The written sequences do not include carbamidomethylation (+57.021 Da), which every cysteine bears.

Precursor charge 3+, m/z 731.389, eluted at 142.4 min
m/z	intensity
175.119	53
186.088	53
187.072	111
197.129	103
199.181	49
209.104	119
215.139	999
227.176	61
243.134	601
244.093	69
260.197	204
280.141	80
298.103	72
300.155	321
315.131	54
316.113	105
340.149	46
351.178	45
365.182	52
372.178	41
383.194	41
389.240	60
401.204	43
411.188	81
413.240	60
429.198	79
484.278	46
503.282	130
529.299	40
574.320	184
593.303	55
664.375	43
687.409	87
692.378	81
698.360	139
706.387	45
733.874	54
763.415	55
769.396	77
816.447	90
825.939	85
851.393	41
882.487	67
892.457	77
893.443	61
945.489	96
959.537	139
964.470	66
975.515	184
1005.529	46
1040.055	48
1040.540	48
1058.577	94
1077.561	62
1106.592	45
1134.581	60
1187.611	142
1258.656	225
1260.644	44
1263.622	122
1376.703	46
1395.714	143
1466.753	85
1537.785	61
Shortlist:
#1 LEGELLAAHAELEEIANELK [99%]
Modifications: none
Elemental formula: C96H158N24O34
Explained intensity: 80%
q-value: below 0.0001
Protein's organism: Caenorhabditis elegans
Measured neutral mass: 2191.145 Da
Stretches of unproven order: L1-E2, L19-K20
Assignments: 260.20 is y2 | 389.24 is y3 | 503.28 is y4 | 574.32 is y5 | 687.41 is y6 | 816.45 is y7 | 945.49 is y8 | 1058.58 is y9 | 1187.61 is y10 | 1258.66 is y11 | 1395.71 is y12 | 698.36 is y12++ | 1466.75 is y13 | 733.87 is y13++ | 1537.79 is y14 | 769.40 is y14++ | 825.94 is y15++ | 882.49 is y16++ | 975.52 is y18++ | 243.13 is b2 | 300.16 is b3 | 429.20 is b4 | 1005.53 is b10 | 1134.58 is b11 | 1376.70 is b13 | 411.19 is b4-H2O | 215.14 is a2 | 401.20 is a4 | 1106.59 is a11 | 186.09 is int(AN) | 187.07 is int(EG) | 199.18 is int(LL-CO) | 209.10 is int(AH) | 227.18 is int(LL) | 244.09 is int(NE) | 280.14 is int(AAH) | 298.10 is int(EGE-H2O) | 315.13 is int(ANE) | 316.11 is int(EGE) | 351.18 is int(AAHA) | 372.18 is int(ELE) | 413.24 is int(GELL)

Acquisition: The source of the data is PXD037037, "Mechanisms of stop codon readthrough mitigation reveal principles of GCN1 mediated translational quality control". The study covers Caenorhabditis elegans and Homo sapiens. The protease here was trypsin. The spectra come from Q Exactive HF, and fragmentation was by HCD.